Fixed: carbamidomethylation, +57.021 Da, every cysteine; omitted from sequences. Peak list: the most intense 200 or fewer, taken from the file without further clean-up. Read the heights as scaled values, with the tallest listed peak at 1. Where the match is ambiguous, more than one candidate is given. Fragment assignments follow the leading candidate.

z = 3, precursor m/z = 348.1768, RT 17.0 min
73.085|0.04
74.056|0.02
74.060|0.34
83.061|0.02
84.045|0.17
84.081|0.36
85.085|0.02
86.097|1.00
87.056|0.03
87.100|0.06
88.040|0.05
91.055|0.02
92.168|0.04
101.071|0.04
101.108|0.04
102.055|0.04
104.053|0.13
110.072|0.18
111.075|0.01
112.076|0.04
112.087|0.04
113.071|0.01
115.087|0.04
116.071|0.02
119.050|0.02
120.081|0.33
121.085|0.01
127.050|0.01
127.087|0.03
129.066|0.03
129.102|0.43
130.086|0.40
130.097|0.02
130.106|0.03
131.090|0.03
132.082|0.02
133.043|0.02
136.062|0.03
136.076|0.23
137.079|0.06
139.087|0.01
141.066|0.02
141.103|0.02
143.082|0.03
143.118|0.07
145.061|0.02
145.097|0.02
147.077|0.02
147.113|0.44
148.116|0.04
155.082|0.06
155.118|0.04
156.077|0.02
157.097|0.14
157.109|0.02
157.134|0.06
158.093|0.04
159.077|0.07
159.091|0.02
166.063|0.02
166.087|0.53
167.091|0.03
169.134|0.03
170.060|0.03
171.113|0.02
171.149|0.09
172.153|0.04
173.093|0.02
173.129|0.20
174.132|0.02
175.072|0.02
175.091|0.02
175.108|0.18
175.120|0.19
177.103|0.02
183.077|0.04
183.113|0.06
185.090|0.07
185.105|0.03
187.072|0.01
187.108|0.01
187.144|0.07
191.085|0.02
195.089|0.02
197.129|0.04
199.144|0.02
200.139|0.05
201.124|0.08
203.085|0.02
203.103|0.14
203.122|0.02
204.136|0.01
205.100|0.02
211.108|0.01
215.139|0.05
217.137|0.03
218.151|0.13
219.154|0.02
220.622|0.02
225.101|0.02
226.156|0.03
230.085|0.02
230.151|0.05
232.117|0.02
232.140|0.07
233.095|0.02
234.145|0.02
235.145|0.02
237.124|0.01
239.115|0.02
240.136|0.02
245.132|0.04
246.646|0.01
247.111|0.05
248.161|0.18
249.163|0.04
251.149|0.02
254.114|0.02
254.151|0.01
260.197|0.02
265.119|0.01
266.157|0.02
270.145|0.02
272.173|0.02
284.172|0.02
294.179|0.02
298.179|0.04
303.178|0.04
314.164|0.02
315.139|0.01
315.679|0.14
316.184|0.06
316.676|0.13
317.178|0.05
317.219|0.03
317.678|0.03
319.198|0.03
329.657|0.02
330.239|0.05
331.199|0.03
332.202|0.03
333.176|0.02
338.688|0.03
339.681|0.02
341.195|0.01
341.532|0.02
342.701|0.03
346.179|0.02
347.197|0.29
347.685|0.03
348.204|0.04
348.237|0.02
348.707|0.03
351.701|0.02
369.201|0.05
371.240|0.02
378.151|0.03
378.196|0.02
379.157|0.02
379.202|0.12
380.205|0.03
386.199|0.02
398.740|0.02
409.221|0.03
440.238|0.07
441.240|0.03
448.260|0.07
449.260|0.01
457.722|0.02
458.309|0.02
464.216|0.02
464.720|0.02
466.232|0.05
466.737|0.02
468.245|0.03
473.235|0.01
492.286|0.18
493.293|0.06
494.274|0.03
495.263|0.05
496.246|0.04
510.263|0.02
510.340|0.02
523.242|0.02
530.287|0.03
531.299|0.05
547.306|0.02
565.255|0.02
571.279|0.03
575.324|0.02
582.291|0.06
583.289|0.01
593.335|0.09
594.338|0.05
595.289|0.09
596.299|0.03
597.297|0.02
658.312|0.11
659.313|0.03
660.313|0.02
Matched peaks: 175.120 is y1 +R; 232.140 is y2 +G; 369.201 is y3 +H; 185.105 is y3^2+; 440.238 is y4 +A; 220.622 is y4^2+; 571.279 is y5 +M; 658.312 is y6 +S; 329.657 is y6^2+; 386.199 is y7^2+ +L; 473.235 is y9^2+ +SS; 185.090 is b2 +PS; 157.109 is y1-H2O; 158.093 is y1-NH3; 254.114 is b3-H2O; 157.097 is a2; 86.097 is immonium L/I; 104.053 is immonium M; 110.072 is immonium H; 112.087 is immonium R-NH3; 87.100 is immonium L/I isotope; 111.075 is immonium H isotope; 441.240 is y4 isotope; 659.313 is y6 isotope; 660.313 is y6 2nd isotope
Candidate sequences:
#1 PSSLSMAHGR, probability 70%

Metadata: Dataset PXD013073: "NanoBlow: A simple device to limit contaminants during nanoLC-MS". The sample comes from Mus musculus. Sample details: material: brain tryptic digest; dose: 100 ng peptide injected. Digestion: trypsin. Note that the data were acquired on Q Exactive with HCD fragmentation.